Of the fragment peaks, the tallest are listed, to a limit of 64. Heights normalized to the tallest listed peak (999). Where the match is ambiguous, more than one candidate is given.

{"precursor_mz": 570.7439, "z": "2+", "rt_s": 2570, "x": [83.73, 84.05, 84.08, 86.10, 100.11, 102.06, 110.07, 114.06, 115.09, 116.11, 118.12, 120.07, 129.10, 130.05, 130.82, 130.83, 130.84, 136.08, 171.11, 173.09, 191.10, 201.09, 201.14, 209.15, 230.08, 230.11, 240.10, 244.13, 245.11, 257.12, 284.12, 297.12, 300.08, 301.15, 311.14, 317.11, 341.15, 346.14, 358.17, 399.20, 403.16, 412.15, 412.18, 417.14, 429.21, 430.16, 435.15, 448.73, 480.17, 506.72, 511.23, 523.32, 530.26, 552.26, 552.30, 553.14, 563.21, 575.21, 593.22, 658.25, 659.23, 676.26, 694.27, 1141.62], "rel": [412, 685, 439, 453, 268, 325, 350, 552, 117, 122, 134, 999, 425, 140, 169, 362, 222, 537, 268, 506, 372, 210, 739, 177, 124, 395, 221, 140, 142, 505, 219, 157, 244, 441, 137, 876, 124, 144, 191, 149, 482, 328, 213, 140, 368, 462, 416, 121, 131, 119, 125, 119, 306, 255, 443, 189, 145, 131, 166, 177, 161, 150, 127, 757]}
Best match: [Acetyl]-ASNDYTQQAT
Reliability: almost certain
PTMs: acetylation on the N-terminus | Chemical formula: C46H69N13O21 | Error: +0.1 ppm | Explained intensity: 42% | Backbone bonds with an ion: 7 of 9 | From protein: RNA-binding protein FUS (FUS, P35637) | Position in protein: 2-11 | Species: Homo sapiens | Neutral mass: 1139.473 Da | Order taken from the database: N3-D4
Ions assigned: [(120.07, "y1"), (317.11, "int(SND)"), (84.05, "imm. Q-17"), (114.06, "b1"), (136.08, "imm. Y"), (173.09, "a2"), (430.16, "b4"), (301.15, "y3-18"), (191.10, "y2"), (429.21, "y4-18"), (412.15, "b4-18"), (102.06, "y1-18"), (530.26, "y5-18"), (201.09, "b2"), (358.17, "int(TQQ)"), (593.22, "b5"), (297.12, "b3-18"), (676.26, "b6-18"), (480.17, "int(SNDY)"), (575.21, "b5-18"), (694.27, "b6")]

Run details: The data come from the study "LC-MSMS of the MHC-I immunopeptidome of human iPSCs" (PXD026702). The sample under study is from Homo sapiens. Sample details: strain: hiPSC22; material: cells; treatment: untreated; extract: MHC class I immunoprecipitation (W6/32). Peptides analyzed as is, no protease digest. Instrument for these spectra: Q Exactive HF.